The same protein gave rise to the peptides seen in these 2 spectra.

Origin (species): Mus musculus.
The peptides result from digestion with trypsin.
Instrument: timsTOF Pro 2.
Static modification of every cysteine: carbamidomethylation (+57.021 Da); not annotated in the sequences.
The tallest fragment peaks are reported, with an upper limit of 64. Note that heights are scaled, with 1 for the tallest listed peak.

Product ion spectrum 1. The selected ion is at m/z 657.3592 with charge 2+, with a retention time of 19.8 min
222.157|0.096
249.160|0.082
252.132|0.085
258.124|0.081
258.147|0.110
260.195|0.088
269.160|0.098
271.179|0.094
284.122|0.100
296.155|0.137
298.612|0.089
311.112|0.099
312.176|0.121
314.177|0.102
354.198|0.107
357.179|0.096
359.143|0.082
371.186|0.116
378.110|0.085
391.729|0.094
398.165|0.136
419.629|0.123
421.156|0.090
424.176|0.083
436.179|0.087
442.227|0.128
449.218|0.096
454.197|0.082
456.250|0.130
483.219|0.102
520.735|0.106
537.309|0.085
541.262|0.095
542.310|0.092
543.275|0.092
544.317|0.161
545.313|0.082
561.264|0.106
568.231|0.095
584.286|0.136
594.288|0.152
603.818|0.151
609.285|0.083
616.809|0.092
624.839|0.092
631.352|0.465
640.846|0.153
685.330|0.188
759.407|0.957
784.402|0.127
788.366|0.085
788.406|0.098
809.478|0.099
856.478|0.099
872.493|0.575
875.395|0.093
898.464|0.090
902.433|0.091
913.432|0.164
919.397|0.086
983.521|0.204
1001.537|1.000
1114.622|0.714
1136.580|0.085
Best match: AQLEIQSQQLR
Certainty: near certain
Ion assignments: 271.179 -> y2-NH3+, 296.155 -> b3-NH3+, 442.227 -> b4+, 537.309 -> b5-H2O+, 544.317 -> y4+, 631.352 -> y5+, 759.407 -> y6+, 872.493 -> y7+, 898.464 -> b8+, 983.521 -> y8-H2O+, 1001.537 -> y8+, 1114.622 -> y9+

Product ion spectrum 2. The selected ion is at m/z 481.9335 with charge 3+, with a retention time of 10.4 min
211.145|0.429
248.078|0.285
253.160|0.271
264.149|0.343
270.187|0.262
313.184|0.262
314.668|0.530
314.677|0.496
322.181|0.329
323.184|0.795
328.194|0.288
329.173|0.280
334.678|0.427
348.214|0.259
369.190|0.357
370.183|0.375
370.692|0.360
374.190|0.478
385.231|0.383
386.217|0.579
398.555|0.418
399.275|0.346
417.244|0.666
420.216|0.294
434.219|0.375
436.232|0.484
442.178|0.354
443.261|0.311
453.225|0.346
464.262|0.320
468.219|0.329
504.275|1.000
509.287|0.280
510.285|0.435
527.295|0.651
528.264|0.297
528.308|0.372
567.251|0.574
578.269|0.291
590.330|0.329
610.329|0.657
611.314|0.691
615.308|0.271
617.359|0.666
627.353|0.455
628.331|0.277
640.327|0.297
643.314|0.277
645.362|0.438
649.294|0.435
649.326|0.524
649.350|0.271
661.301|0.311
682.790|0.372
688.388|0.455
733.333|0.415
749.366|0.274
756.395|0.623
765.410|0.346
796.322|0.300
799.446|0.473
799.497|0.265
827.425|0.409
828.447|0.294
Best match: LRQETQALSAQAK
Certainty: near certain
Ion assignments: 264.149 -> b4++, 270.187 -> b2+, 313.184 -> int(QAL), 314.677 -> b5++, 328.194 -> y3-H2O+, 370.183 -> b6-NH3++, 417.244 -> y4+, 504.275 -> y5+, 509.287 -> b4-H2O+, 527.295 -> b4+, 610.329 -> b5-H2O+, 611.314 -> b5-NH3+, 617.359 -> y6+, 628.331 -> b5+, 649.350 -> b12++, 688.388 -> y7+, 756.395 -> b6+, 799.446 -> y8-NH3+, 827.425 -> b7+

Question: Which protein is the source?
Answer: Coiled-coil domain-containing protein 88B (Ccdc88b, Q4QRL3).

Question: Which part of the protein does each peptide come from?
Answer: LRQETQALSAQAK (303-315), AQLEIQSQQLR (1206-1216).

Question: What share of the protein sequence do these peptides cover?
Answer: 2% of the protein: 24 of 1481 residues.